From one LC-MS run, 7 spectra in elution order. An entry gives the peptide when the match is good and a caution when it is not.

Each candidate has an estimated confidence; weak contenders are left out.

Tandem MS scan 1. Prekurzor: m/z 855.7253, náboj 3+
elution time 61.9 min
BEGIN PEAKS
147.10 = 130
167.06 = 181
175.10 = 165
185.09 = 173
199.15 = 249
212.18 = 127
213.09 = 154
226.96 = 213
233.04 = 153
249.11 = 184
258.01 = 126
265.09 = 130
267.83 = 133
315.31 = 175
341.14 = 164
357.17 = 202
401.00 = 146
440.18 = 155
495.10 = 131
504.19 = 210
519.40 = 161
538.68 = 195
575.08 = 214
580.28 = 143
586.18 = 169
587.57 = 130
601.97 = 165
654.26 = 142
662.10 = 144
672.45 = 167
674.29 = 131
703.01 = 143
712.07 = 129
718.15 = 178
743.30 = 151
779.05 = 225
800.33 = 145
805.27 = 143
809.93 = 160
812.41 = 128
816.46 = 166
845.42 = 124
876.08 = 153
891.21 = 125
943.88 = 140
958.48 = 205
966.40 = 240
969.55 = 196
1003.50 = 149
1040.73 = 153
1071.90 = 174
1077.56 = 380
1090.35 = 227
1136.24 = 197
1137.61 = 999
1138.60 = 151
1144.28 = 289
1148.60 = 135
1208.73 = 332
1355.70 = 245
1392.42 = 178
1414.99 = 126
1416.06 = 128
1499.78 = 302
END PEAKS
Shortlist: not identified

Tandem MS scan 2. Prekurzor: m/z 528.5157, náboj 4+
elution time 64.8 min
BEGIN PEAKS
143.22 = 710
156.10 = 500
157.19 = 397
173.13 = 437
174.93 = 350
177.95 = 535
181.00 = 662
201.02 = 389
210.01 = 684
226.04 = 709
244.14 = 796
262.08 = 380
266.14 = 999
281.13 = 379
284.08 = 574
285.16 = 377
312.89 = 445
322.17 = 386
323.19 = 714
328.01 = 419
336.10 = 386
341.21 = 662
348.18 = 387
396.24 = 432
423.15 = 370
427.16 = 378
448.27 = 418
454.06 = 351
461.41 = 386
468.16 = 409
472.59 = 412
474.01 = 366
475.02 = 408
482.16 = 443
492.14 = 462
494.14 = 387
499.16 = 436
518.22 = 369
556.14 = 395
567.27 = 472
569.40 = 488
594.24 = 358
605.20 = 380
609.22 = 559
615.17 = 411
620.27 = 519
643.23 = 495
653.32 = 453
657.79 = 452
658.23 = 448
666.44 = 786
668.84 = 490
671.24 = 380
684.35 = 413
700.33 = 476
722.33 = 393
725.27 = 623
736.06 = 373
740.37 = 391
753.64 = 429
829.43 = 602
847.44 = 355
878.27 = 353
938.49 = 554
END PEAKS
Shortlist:
* KPVNKTVDDSHDIGSQQDK: fairly high
Elemental formula: C87H143N27O34
Assigned peaks:
BEGIN PEAKS
143.22 = 710 none
156.10 = 500 none
157.19 = 397 none
173.13 = 437 none
174.93 = 350 none
177.95 = 535 none
181.00 = 662 none
201.02 = 389 none
210.01 = 684 none
226.04 = 709 b(2)+
244.14 = 796 none
262.08 = 380 y(2)+
266.14 = 999 none
281.13 = 379 none
284.08 = 574 none
285.16 = 377 none
312.89 = 445 none
322.17 = 386 none
323.19 = 714 none
328.01 = 419 none
336.10 = 386 none
341.21 = 662 none
348.18 = 387 none
396.24 = 432 none
423.15 = 370 none
427.16 = 378 none
448.27 = 418 none
454.06 = 351 none
461.41 = 386 none
468.16 = 409 none
472.59 = 412 none
474.01 = 366 none
475.02 = 408 none
482.16 = 443 none
492.14 = 462 none
494.14 = 387 none
499.16 = 436 b(9)++
518.22 = 369 y(4)+
556.14 = 395 none
567.27 = 472 b(5)+
569.40 = 488 none
594.24 = 358 none
605.20 = 380 y(5)+
609.22 = 559 none
615.17 = 411 y(11)++
620.27 = 519 none
643.23 = 495 none
653.32 = 453 none
657.79 = 452 none
658.23 = 448 none
666.44 = 786 none
668.84 = 490 b(12)++
671.24 = 380 none
684.35 = 413 none
700.33 = 476 none
722.33 = 393 y(13)++
725.27 = 623 b(13)++
736.06 = 373 none
740.37 = 391 none
753.64 = 429 none
829.43 = 602 none
847.44 = 355 none
878.27 = 353 none
938.49 = 554 none
END PEAKS

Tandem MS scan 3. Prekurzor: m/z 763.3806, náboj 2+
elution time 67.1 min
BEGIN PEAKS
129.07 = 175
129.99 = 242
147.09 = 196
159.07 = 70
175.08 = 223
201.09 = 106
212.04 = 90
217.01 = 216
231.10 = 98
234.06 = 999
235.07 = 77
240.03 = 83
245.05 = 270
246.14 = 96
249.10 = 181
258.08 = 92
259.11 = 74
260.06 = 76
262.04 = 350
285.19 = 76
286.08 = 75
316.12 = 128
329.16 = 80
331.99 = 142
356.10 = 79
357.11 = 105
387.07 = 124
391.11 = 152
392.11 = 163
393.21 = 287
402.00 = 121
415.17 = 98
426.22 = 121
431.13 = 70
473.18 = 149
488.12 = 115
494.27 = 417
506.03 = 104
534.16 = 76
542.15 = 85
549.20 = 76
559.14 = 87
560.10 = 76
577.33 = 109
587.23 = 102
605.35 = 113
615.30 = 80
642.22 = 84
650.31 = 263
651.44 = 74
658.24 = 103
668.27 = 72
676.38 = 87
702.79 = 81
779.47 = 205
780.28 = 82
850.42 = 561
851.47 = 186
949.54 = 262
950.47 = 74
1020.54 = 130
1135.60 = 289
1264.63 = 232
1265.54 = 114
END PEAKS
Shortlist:
* NFEDAVAEGVTFVK: high
Elemental formula: C69H104N16O23
Assigned peaks:
BEGIN PEAKS
129.07 = 175 y(1)-H2O+
129.99 = 242 y(1)-NH3+
147.09 = 196 y(1)+
159.07 = 70 none
175.08 = 223 none
201.09 = 106 none
212.04 = 90 none
217.01 = 216 none
231.10 = 98 none
234.06 = 999 a(2)+
235.07 = 77 none
240.03 = 83 none
245.05 = 270 b(2)-NH3+
246.14 = 96 y(2)+
249.10 = 181 none
258.08 = 92 none
259.11 = 74 none
260.06 = 76 none
262.04 = 350 b(2)+
285.19 = 76 none
286.08 = 75 none
316.12 = 128 none
329.16 = 80 none
331.99 = 142 none
356.10 = 79 none
357.11 = 105 none
387.07 = 124 none
391.11 = 152 b(3)+
392.11 = 163 none
393.21 = 287 y(3)+
402.00 = 121 none
415.17 = 98 none
426.22 = 121 none
431.13 = 70 none
473.18 = 149 none
488.12 = 115 b(4)-H2O+
494.27 = 417 y(4)+
506.03 = 104 b(4)+
534.16 = 76 none
542.15 = 85 none
549.20 = 76 a(5)+
559.14 = 87 b(5)-H2O+
560.10 = 76 none
577.33 = 109 b(5)+
587.23 = 102 none
605.35 = 113 none
615.30 = 80 none
642.22 = 84 none
650.31 = 263 y(6)+
651.44 = 74 y(6)+ iso1
658.24 = 103 b(6)-H2O+
668.27 = 72 none
676.38 = 87 b(6)+
702.79 = 81 none
779.47 = 205 y(7)+
780.28 = 82 y(7)+ iso1
850.42 = 561 y(8)+
851.47 = 186 y(8)+ iso1
949.54 = 262 y(9)+
950.47 = 74 y(9)+ iso1
1020.54 = 130 y(10)+
1135.60 = 289 y(11)+
1264.63 = 232 y(12)+
1265.54 = 114 y(12)+ iso1
END PEAKS

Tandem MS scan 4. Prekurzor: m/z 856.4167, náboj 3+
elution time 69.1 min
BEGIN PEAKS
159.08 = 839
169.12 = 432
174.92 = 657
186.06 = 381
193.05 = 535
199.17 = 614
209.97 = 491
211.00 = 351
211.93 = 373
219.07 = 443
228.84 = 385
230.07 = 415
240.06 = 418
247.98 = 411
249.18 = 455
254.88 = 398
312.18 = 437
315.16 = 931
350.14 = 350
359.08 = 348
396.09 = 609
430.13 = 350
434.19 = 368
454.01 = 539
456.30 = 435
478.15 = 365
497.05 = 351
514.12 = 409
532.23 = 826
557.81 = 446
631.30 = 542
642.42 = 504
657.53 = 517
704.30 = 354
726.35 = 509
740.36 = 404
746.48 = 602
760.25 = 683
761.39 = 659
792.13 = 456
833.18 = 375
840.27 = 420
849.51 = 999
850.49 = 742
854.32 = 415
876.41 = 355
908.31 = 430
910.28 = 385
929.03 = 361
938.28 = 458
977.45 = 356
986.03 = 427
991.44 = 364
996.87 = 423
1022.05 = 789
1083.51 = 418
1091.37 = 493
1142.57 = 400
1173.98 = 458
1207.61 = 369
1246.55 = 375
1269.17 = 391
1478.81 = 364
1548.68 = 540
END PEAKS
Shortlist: unidentified

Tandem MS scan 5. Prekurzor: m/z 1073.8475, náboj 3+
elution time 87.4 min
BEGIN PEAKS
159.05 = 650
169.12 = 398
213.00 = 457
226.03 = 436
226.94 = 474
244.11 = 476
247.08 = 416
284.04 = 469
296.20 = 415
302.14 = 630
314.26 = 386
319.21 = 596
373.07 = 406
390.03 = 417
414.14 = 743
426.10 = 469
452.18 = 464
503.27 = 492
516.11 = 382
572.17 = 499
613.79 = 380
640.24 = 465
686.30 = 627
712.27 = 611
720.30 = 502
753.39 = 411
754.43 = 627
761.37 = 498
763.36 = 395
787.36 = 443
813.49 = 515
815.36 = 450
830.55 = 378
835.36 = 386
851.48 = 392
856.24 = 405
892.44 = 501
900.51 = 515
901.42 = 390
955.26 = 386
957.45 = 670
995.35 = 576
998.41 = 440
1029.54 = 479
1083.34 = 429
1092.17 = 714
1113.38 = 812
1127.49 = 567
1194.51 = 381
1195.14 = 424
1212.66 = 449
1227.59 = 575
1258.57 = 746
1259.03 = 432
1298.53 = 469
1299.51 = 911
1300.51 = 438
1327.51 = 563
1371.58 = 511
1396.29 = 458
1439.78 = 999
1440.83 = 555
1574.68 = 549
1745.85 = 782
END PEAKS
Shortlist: none found

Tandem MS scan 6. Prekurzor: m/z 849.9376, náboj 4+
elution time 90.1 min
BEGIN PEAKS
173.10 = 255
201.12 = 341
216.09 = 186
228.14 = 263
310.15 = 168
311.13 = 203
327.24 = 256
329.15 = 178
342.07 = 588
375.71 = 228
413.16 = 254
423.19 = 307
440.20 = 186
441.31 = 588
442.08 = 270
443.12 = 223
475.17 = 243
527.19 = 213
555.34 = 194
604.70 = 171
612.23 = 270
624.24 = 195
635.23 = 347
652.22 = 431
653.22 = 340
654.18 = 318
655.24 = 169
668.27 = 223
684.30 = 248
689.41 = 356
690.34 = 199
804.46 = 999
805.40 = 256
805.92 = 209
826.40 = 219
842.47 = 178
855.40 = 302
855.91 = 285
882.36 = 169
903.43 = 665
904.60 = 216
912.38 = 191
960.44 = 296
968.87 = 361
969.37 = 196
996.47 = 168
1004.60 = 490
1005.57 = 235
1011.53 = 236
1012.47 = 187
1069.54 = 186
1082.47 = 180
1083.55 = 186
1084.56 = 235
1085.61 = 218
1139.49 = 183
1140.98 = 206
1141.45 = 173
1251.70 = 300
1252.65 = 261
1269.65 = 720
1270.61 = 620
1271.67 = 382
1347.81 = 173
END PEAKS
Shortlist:
* KKEPVENDESIPEDVLNLDDLTVDTLTNLK: high
Elemental formula: C146H242N36O56
Assigned peaks:
BEGIN PEAKS
173.10 = 255 none
201.12 = 341 none
216.09 = 186 none
228.14 = 263 none
310.15 = 168 none
311.13 = 203 none
327.24 = 256 none
329.15 = 178 none
342.07 = 588 none
375.71 = 228 none
413.16 = 254 b(7)++
423.19 = 307 none
440.20 = 186 none
441.31 = 588 none
442.08 = 270 none
443.12 = 223 none
475.17 = 243 y(4)+
527.19 = 213 none
555.34 = 194 none
604.70 = 171 none
612.23 = 270 none
624.24 = 195 none
635.23 = 347 b(11)++
652.22 = 431 none
653.22 = 340 none
654.18 = 318 none
655.24 = 169 none
668.27 = 223 none
684.30 = 248 b(18)+++ or b(12)++
689.41 = 356 y(6)+
690.34 = 199 y(6)+ iso1
804.46 = 999 y(7)+
805.40 = 256 y(7)+ iso1
805.92 = 209 b(14)++
826.40 = 219 none
842.47 = 178 none
855.40 = 302 b(15)++
855.91 = 285 none
882.36 = 169 none
903.43 = 665 y(8)+
904.60 = 216 y(8)+ iso1
912.38 = 191 none
960.44 = 296 b(17)-NH3++ or b(17)-H2O++
968.87 = 361 b(17)++
969.37 = 196 none
996.47 = 168 none
1004.60 = 490 y(9)+
1005.57 = 235 y(9)+ iso1
1011.53 = 236 none
1012.47 = 187 none
1069.54 = 186 b(9)+
1082.47 = 180 none
1083.55 = 186 none
1084.56 = 235 none
1085.61 = 218 none
1139.49 = 183 b(10)-NH3+
1140.98 = 206 b(20)++
1141.45 = 173 none
1251.70 = 300 b(11)-H2O+
1252.65 = 261 none
1269.65 = 720 b(11)+
1270.61 = 620 b(11)+ iso1
1271.67 = 382 none
1347.81 = 173 y(12)+
END PEAKS

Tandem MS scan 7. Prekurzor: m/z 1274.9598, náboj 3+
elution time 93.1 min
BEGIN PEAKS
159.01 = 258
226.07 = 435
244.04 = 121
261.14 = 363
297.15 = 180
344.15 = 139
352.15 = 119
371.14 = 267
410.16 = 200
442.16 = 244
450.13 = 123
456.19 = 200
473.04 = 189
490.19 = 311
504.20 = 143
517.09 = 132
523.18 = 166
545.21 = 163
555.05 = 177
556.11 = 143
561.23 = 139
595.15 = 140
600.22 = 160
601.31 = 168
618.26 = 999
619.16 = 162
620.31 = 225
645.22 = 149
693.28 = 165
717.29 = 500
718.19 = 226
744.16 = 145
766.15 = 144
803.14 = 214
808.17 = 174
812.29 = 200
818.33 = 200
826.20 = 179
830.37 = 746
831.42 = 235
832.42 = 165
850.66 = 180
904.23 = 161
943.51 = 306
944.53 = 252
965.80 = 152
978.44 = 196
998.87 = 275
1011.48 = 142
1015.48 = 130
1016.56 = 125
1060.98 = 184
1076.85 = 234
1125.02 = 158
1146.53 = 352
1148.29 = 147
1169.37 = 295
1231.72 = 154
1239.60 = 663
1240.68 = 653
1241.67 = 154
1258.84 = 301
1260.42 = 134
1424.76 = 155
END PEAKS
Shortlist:
* LSWSVVQGPFDSFVVQYQDTDGQPQALLVGGDQNK: fairly high
Elemental formula: C171H256N44O56
Assigned peaks:
BEGIN PEAKS
159.01 = 258 imm. W
226.07 = 435 none
244.04 = 121 none
261.14 = 363 y(2)+
297.15 = 180 none
344.15 = 139 none
352.15 = 119 none
371.14 = 267 y(3)-H2O+
410.16 = 200 none
442.16 = 244 none
450.13 = 123 none
456.19 = 200 b(4)-H2O+
473.04 = 189 none
490.19 = 311 none
504.20 = 143 y(4)+
517.09 = 132 none
523.18 = 166 none
545.21 = 163 none
555.05 = 177 none
556.11 = 143 none
561.23 = 139 y(5)+
595.15 = 140 none
600.22 = 160 y(6)-H2O+
601.31 = 168 none
618.26 = 999 y(6)+
619.16 = 162 y(6)+ iso1
620.31 = 225 y(12)++
645.22 = 149 none
693.28 = 165 none
717.29 = 500 y(7)+
718.19 = 226 y(7)+ iso1
744.16 = 145 none
766.15 = 144 none
803.14 = 214 none
808.17 = 174 none
812.29 = 200 none
818.33 = 200 none
826.20 = 179 none
830.37 = 746 y(8)+
831.42 = 235 y(8)+ iso1
832.42 = 165 none
850.66 = 180 none
904.23 = 161 none
943.51 = 306 y(9)+
944.53 = 252 none
965.80 = 152 none
978.44 = 196 none
998.87 = 275 none
1011.48 = 142 none
1015.48 = 130 none
1016.56 = 125 none
1060.98 = 184 none
1076.85 = 234 none
1125.02 = 158 none
1146.53 = 352 none
1148.29 = 147 none
1169.37 = 295 none
1231.72 = 154 none
1239.60 = 663 y(12)+
1240.68 = 653 y(12)+ iso1
1241.67 = 154 none
1258.84 = 301 none
1260.42 = 134 none
1424.76 = 155 y(14)+
END PEAKS

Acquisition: Protein cleavage by trypsin. Peptides were fragmented with HCD. Fragments were measured at unit resolution, so match them within 0.5 m/z.